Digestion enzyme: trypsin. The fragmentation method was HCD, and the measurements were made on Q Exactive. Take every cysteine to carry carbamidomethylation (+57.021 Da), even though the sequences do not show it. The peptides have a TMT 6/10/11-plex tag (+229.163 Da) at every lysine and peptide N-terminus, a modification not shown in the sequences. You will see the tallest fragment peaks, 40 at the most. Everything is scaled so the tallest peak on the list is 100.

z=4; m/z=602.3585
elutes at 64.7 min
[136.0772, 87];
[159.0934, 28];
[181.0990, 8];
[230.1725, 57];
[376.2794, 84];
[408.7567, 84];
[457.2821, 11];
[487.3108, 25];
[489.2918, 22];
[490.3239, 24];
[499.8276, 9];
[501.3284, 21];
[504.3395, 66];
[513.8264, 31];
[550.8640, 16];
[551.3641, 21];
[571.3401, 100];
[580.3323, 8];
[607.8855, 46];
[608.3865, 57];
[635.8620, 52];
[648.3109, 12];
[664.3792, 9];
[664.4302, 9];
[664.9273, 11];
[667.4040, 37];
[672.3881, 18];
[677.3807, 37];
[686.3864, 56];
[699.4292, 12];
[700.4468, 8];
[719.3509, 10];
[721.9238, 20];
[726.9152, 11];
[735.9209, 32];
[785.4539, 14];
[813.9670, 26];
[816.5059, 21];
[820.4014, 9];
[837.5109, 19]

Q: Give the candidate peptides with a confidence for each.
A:
1) NKDPLN[Deamidated]ETVVGLYQK (prob. 0.98)

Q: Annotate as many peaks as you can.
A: 571.3401 b6^2 | 136.0772 imm(Y) | 376.2794 y1 | 408.7567 b3^2 | 504.3395 y2 | 230.1725 intact tag | 686.3864 b8^2 | 635.8620 b7^2 | 677.3807 b8-H2O^2 | 667.4040 y3 | 735.9209 b9^2 | 513.8264 b5^2 | 813.9670 b11^2 | 487.3108 y2-NH3 | 816.5059 b3 | 837.5109 y5 | 785.4539 b10^2 | 726.9152 b9-H2O^2 | 457.2821 b4^2

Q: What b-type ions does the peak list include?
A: b3, b4, b5, b6, b7, b8, b9, b10 and b11.

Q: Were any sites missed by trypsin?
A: The number of missed sites is 1: after K2.

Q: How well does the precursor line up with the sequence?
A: Since the calculated m/z is 602.3516, the error works out to +11.4 ppm.

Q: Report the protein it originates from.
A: Myosin-2 (Myh2, G3UW82, Mus musculus), residues 600 to 614 (not unique: other genes encoding it, 6).